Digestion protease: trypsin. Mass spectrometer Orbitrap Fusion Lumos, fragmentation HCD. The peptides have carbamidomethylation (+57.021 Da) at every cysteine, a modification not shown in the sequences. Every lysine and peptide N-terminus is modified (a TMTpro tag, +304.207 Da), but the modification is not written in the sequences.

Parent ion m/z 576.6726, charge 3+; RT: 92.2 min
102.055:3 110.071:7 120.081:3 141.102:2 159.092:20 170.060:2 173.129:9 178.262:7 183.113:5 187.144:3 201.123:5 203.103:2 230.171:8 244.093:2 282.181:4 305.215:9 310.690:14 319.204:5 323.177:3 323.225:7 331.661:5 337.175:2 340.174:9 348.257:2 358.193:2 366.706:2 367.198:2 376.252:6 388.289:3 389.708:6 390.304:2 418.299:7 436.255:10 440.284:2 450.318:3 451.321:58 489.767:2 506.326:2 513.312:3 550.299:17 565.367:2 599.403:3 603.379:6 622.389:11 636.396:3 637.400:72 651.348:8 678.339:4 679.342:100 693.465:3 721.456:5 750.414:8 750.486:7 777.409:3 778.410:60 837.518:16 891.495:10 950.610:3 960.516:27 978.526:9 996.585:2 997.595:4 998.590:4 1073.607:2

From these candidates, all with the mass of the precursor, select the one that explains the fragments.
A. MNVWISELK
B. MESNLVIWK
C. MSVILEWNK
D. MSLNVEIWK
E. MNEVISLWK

Option E, MNEVISLWK. Matched fragment ions of the b and y series: 3 for A, 6 for B, 3 for C, 7 for D and 12 for E.

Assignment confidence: 99%
Interpreted peaks: immonium E = 102.055 | immonium W = 159.092 | int IS-28 = 173.129 | int IS-18 = 183.113 | int IS = 201.123 | int NE = 244.093 | cleaved tag = 305.215 | y2-17^2 = 310.690 | y2^2 = 319.204 | b1 = 436.255 | y1 = 451.321 | b2 = 550.299 | y2 = 637.400 | a3 = 651.348 | b3 = 679.342 | a4 = 750.414 | y3 = 750.486 | b4 = 778.410 | y4 = 837.518 | b5 = 891.495 | y5 = 950.610 | b6-18 = 960.516 | b6 = 978.526 | b7-18 = 1073.607